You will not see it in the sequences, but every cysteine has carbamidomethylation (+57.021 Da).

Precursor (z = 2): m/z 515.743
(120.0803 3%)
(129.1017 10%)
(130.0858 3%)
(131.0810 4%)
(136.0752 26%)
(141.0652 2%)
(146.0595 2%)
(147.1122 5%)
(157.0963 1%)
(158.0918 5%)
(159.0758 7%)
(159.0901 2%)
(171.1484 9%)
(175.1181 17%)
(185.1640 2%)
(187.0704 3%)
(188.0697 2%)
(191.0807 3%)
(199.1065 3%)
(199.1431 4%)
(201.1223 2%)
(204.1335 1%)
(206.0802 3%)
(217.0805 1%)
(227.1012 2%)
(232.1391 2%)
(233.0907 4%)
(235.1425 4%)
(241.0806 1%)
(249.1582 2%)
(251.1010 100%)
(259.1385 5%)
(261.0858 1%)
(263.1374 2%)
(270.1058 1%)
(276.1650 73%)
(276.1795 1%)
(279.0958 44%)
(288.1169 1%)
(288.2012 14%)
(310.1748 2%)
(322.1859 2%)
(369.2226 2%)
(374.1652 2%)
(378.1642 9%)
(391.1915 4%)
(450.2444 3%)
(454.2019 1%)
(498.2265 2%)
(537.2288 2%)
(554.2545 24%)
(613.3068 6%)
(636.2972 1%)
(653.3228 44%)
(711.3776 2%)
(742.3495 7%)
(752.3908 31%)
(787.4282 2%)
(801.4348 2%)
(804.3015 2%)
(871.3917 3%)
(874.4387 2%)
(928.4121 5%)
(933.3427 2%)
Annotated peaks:
251.1010  a2
276.1650  y2
653.3228  y5
279.0958  b2
752.3908  y6
136.0752  imm(Y)
554.2545  y4
175.1181  y1
171.1484  internal VV-CO
378.1642  b3
259.1385  y2-NH3
158.0918  y1-NH3
391.1915  y3
199.1431  internal VV
235.1425  internal YV-CO
537.2288  y4-NH3
374.1652  y3-NH3
263.1374  internal YV
636.2972  y5-NH3
261.0858  b2-H2O
217.0805  internal DT
Possible sequences:
1. DYVVYDTR	99%
Chemical formula: C46H67N11O16
Bonds covered: 6 of 7
Source protein: Titin (Ttn, A2ASS6)
Measured neutral mass: 1029.471 Da

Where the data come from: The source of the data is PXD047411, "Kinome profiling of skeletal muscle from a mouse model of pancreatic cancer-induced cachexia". The material is from Mus musculus. The study examines how pancreatic cancer-induced cachexia changes the active kinome of skeletal muscle. Mice received orthotopic pancreatic cancer cells or a sham surgery. Quadriceps muscle was collected when tumour-bearing mice showed cachexia and was profiled by kinase inhibitor bead enrichment and LC-MS/MS. The sample: strain: C57BL/6J; material: quadriceps muscle; extract: multiplexed kinase inhibitor bead enrichment. Digestion: trypsin. Mass spectrometer: Q Exactive HF. Fragmentation method: HCD.